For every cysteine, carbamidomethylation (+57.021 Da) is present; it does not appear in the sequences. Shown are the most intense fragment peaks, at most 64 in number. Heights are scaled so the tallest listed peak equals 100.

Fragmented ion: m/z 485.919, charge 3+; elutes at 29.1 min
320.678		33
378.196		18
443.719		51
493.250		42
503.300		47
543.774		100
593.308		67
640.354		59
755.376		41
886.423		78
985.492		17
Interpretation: GNVVTVMDHGASLR
Confidence: confident, 99%
Alternative assignments: none
Bonds covered: 7 of 13; Protein: Anthranilate synthase alpha subunit 2, chloroplastic (ASA2, P32069); Organism: Arabidopsis thaliana; Observed mass: 1454.735 Da; Stretches of unproven order: G1-V3, G10-R14
Fragment annotation:
503.300,y5
640.354,y6
320.678,y6++
755.376,y7
378.196,y7++
886.423,y8
443.719,y8++
985.492,y9
493.250,y9++
543.774,y10++
593.308,y11++

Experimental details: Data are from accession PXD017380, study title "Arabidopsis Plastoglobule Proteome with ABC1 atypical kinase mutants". The specimen is from Arabidopsis thaliana. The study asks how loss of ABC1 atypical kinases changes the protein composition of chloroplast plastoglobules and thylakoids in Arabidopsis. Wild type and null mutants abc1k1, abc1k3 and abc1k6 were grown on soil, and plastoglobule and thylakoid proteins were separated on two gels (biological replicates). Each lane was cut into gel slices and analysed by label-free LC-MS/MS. Experimental condition: strain: Col-0; time: 2.5 weeks growth; medium: soil, 16 hour photoperiod. Digested with trypsin. Instrument | Q Exactive.